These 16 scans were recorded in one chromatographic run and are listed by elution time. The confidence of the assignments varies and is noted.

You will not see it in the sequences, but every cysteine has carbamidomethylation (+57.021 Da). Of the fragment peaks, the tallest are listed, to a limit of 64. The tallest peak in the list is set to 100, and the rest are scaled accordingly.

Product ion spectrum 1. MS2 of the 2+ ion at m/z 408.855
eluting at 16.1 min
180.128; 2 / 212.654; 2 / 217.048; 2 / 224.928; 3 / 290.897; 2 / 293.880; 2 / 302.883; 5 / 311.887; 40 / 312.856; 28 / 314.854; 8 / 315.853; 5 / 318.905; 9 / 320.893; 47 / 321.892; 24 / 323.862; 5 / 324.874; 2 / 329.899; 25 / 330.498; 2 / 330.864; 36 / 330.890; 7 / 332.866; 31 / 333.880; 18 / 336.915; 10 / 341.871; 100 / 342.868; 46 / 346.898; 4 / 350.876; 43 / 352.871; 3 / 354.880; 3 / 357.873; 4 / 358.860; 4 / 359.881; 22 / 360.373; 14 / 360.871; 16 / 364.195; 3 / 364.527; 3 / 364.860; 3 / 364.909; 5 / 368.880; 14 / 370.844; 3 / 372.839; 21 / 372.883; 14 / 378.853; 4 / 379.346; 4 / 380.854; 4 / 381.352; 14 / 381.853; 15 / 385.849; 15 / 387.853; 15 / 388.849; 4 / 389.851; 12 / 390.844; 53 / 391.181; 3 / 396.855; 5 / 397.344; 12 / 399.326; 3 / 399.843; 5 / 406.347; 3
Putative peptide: not identified
Precursor neutral mass: 815.695 Da

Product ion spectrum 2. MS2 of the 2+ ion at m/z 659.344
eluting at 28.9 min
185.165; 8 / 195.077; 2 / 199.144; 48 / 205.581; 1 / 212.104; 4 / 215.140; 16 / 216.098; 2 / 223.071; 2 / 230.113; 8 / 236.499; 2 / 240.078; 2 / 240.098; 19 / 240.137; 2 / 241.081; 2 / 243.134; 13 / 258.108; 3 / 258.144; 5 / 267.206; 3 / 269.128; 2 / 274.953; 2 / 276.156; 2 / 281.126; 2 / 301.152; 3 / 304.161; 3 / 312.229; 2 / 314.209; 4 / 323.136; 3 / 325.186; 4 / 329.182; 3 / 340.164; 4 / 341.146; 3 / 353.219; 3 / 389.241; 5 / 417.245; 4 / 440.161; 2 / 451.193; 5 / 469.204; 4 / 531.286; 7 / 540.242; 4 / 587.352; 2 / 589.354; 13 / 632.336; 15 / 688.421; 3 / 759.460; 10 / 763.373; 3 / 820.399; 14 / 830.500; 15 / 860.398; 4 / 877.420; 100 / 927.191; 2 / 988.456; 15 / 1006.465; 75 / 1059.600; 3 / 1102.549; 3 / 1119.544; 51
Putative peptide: no confident match
Precursor neutral mass: 1316.673 Da
Seems to contain ions of: EQTQAAVSLLEK (2+), giving b2 258.108, y2 276.156, y3 389.241, y5 589.354, y6 688.421, y7 759.460, y8 830.500, y10 1059.600

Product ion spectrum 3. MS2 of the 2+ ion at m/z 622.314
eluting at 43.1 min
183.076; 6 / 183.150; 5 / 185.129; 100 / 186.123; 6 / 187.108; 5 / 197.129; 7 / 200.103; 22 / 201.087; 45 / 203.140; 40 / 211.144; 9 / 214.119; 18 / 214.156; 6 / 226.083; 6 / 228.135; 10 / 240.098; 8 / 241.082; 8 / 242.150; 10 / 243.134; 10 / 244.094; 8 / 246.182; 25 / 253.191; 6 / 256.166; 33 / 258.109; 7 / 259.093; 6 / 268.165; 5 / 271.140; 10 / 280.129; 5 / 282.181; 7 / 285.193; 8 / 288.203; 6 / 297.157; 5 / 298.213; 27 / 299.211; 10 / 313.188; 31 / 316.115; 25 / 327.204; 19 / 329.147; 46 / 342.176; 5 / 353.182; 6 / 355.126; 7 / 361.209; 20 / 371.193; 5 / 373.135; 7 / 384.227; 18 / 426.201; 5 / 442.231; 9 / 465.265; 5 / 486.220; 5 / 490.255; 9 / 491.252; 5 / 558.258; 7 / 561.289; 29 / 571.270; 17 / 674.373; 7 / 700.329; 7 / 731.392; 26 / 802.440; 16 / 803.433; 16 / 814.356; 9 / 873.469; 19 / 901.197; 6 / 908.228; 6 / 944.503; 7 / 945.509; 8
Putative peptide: no confident match
Precursor neutral mass: 1242.613 Da
Seems to contain ions of: AILAAAGIAEDVK (2+), giving b2 185.129, y2 246.182, b3 298.213, y3 361.209, y5 561.289, y6 674.373, y7 731.392, y9 873.469, y10 944.503

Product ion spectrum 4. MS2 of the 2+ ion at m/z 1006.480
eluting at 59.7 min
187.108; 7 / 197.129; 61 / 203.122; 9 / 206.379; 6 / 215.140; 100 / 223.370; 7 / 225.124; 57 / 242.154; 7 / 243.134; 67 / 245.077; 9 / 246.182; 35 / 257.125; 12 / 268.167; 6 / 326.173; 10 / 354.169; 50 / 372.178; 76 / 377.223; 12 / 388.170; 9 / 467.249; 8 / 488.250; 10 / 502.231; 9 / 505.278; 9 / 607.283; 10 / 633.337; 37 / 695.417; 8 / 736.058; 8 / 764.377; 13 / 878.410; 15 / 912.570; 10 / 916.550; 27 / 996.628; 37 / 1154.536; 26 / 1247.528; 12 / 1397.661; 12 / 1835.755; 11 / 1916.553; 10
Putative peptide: none found
Precursor neutral mass: 2010.945 Da

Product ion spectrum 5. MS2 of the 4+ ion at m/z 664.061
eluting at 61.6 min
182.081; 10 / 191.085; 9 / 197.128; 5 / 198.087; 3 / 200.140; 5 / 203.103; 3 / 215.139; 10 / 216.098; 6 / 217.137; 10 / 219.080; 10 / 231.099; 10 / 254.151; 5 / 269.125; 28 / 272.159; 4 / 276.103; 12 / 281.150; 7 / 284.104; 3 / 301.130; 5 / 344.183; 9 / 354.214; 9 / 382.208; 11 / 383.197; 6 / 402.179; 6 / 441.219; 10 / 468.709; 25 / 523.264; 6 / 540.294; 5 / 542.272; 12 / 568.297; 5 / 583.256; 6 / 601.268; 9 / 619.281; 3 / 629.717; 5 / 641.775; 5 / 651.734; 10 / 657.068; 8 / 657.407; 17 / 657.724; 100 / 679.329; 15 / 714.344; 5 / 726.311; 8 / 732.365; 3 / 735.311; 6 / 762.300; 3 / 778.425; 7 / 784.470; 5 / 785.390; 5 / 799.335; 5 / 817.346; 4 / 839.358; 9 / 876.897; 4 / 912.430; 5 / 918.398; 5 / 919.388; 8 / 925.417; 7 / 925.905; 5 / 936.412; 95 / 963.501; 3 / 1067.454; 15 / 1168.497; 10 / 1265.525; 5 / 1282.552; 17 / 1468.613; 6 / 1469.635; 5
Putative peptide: no confident match
Precursor neutral mass: 2652.215 Da

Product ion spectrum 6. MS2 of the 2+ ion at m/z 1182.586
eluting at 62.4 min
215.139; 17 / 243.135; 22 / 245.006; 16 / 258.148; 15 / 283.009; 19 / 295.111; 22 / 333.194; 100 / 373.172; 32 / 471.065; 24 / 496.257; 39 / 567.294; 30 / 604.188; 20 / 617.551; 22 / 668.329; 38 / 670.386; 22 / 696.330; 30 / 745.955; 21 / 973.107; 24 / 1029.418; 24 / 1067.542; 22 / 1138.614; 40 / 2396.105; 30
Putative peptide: unknown
Precursor neutral mass: 2363.157 Da

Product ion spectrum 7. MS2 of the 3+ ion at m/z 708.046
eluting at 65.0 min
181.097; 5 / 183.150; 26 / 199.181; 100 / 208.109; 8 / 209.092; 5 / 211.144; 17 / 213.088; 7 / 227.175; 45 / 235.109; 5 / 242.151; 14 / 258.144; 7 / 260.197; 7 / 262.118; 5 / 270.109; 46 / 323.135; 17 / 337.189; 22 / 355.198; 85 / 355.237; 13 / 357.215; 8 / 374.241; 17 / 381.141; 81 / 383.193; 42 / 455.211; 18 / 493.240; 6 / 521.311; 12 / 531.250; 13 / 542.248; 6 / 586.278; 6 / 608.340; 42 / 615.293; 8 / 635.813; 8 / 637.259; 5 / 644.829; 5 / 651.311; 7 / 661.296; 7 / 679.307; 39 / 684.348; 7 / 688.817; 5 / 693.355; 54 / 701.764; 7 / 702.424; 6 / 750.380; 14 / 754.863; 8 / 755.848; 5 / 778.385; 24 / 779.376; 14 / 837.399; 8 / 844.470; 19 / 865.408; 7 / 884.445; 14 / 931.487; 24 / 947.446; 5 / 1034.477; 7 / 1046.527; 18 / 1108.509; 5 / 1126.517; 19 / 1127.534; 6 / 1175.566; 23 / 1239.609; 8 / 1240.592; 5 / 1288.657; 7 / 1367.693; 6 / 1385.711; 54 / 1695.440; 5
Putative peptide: none found
Precursor neutral mass: 2121.116 Da

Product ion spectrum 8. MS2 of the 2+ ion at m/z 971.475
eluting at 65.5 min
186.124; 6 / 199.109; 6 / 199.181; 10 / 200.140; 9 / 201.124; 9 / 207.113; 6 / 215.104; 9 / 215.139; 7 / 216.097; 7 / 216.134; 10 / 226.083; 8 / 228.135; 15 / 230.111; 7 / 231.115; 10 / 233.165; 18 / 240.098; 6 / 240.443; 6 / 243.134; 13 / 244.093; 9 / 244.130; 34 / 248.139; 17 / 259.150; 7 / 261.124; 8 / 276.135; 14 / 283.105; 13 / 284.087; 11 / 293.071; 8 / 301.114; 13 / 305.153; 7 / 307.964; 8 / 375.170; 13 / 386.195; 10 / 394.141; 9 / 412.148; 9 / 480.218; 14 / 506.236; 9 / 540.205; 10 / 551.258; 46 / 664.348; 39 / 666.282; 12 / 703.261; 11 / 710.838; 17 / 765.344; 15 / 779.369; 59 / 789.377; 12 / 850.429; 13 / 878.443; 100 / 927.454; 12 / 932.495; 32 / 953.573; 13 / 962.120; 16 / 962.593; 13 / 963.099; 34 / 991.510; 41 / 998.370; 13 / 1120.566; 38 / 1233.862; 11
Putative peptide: unassigned
Precursor neutral mass: 1940.935 Da

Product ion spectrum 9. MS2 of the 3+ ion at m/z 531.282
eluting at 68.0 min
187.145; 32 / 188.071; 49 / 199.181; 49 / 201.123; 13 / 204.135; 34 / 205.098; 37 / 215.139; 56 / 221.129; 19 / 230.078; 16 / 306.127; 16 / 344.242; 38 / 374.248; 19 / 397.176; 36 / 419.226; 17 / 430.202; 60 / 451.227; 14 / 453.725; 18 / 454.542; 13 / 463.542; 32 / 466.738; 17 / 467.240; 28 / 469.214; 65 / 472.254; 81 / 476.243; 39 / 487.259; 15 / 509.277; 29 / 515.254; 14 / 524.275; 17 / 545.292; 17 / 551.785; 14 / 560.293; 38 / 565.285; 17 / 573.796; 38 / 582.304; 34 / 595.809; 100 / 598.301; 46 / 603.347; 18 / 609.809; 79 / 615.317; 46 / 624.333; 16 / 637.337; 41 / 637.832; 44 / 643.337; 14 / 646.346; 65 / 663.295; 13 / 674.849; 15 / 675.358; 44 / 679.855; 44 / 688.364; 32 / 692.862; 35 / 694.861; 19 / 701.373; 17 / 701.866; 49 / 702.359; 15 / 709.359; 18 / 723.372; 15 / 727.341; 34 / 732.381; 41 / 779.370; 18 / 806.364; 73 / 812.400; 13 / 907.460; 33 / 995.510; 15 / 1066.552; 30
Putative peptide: unknown
Precursor neutral mass: 1590.824 Da

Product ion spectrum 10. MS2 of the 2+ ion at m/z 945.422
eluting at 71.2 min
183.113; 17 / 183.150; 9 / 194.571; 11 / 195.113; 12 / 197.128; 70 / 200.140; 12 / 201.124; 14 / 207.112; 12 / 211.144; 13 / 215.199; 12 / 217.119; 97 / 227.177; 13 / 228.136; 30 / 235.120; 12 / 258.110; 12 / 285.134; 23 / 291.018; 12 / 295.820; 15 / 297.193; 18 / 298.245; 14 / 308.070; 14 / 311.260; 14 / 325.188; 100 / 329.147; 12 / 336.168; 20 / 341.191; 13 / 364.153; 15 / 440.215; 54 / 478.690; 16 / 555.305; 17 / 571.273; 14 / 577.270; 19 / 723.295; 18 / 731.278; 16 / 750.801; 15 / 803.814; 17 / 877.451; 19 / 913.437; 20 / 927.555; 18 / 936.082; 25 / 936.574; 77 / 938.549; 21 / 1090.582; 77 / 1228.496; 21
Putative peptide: not identified
Precursor neutral mass: 1888.829 Da

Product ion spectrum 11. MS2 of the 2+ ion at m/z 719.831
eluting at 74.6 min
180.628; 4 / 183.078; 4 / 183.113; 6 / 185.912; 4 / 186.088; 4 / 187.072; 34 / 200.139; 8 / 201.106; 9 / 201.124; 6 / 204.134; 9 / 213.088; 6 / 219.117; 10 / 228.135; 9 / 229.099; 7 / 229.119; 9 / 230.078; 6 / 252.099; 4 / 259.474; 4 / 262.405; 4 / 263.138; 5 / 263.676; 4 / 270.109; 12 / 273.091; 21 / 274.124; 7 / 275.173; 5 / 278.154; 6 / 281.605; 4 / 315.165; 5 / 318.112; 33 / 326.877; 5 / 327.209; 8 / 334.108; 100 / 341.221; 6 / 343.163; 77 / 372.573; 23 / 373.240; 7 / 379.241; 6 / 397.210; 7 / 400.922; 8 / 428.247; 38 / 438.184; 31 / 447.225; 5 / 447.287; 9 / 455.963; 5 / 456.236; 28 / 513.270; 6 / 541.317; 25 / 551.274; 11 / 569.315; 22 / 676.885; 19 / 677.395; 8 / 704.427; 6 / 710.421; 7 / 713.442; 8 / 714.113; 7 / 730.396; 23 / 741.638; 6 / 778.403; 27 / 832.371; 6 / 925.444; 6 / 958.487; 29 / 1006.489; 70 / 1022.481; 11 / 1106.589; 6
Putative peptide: DAM[+15.9949]VPMGGLLCMK, highly likely
Share of listed intensity explained: 36% | Precursor neutral mass: 1437.647 Da | Residues whose order the peaks leave open: D1-A2, P5-M6, G7-L9, M12-K13
Fragment annotation: b2 187.072, internal GGL 228.135, b3-CH4SO 270.109, y2 278.154, b3 334.108, internal GGLL 341.221, y3 438.184, y4 551.274, internal PMGGLL 569.315, y7 778.403, y9 1006.489

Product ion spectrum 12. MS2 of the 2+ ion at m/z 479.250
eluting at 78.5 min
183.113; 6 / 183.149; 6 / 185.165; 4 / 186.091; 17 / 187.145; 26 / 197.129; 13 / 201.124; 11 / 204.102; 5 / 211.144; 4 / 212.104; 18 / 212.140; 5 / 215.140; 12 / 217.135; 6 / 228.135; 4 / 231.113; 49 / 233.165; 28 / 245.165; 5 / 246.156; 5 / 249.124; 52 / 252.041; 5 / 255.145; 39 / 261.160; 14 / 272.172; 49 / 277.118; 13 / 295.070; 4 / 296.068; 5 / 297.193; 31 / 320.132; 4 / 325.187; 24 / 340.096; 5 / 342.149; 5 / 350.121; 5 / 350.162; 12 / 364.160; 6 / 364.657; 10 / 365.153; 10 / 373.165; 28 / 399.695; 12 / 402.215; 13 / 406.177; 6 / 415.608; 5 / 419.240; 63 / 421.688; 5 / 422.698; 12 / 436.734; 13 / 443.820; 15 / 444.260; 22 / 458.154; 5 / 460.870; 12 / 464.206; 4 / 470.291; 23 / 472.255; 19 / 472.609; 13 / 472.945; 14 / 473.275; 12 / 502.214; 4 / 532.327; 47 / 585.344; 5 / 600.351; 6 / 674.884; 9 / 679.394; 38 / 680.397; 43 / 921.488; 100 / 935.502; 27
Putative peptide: unknown
Precursor neutral mass: 956.485 Da

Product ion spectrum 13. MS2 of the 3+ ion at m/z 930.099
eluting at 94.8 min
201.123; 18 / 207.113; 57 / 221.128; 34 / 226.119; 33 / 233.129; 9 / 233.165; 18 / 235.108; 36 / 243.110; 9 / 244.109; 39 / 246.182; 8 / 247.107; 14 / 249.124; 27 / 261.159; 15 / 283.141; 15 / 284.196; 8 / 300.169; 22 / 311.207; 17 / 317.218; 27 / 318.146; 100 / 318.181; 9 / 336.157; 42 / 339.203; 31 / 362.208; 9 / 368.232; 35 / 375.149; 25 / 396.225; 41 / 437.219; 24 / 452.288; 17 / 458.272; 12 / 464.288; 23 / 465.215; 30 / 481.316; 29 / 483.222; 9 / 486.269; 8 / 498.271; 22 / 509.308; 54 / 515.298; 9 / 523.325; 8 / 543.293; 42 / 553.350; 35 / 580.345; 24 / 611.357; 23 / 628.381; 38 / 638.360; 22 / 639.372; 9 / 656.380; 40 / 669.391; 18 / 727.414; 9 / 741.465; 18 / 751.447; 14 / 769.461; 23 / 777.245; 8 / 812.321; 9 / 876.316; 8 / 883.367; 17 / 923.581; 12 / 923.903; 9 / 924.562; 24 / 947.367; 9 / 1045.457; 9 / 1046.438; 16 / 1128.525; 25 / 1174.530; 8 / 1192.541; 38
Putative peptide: AYTFIWGMVGENQVFDDM[+15.9949]DHVAVK, highly likely
Share of listed intensity explained: 30% | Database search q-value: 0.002 | Precursor neutral mass: 2787.275 Da | Residues whose order the peaks leave open: A1-Y2, I5-V14, D16-D19, H20-V21, V23-K24
Fragment annotation: a2 207.113, b2 235.108, y2 246.182, y3 317.218, b3-H2O 318.146, b3 336.157, internal TFI 362.208, internal WGM 375.149, b4-H2O 465.215, b4 483.222, y5 553.350, y9 1045.457, y10-H2O 1174.530, y10 1192.541

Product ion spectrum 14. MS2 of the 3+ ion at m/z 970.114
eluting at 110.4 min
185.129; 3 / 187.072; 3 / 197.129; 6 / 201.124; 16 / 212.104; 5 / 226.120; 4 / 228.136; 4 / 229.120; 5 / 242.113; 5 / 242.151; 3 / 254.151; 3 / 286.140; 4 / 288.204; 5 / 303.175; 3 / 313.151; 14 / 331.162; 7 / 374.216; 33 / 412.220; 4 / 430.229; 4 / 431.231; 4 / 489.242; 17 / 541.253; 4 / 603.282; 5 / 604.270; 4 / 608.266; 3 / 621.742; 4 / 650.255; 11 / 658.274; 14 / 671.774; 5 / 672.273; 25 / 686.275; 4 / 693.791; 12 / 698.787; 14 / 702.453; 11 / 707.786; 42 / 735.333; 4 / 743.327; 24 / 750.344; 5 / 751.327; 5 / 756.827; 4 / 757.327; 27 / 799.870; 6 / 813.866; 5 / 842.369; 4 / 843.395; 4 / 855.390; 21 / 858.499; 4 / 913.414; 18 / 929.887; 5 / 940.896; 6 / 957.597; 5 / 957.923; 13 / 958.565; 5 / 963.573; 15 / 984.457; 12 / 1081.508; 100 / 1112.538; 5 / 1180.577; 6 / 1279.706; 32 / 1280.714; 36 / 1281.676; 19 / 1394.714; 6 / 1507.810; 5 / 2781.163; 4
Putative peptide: no confident match
Precursor neutral mass: 2907.320 Da

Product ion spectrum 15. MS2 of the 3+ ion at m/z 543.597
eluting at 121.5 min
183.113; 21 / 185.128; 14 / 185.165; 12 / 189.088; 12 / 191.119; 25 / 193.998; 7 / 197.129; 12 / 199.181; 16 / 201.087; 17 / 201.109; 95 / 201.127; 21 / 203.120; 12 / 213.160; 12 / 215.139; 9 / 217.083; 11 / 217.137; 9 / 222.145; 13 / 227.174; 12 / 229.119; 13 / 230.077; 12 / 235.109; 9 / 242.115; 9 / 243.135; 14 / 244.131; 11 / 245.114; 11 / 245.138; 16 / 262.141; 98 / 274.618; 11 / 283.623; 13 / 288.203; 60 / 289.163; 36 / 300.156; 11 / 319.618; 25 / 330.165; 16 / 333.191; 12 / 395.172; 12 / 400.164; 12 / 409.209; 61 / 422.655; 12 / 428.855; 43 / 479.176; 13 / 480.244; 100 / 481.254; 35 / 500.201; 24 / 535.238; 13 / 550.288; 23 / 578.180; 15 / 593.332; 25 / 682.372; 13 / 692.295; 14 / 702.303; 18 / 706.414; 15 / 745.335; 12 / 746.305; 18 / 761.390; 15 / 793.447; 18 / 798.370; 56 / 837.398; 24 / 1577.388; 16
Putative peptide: not identified
Precursor neutral mass: 1627.769 Da

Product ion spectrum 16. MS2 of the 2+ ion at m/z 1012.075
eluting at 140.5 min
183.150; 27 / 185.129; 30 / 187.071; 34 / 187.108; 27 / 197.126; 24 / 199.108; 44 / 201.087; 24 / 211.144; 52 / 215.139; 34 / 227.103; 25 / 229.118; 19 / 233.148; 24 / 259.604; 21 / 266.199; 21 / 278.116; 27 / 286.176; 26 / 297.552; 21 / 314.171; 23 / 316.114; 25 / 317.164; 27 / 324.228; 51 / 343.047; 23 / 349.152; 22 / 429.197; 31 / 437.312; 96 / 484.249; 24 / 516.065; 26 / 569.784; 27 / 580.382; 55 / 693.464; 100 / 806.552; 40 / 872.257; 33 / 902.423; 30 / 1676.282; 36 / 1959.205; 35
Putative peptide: no confident match
Precursor neutral mass: 2022.135 Da

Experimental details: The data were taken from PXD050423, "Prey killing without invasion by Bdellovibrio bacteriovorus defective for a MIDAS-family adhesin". Recorded for this sample: organism: Escherichia coli prey with Bdellovibrio bacteriovorus predator; strain: B. bacteriovorus HD100 Δbd0875 on E. coli S17-1; material: empty bdelloplasts enriched by Percoll gradient; genotype: predator deletion of bd0875 (MIDAS adhesin). Peptides were generated by digestion with trypsin. Instrument: Q Exactive, HCD.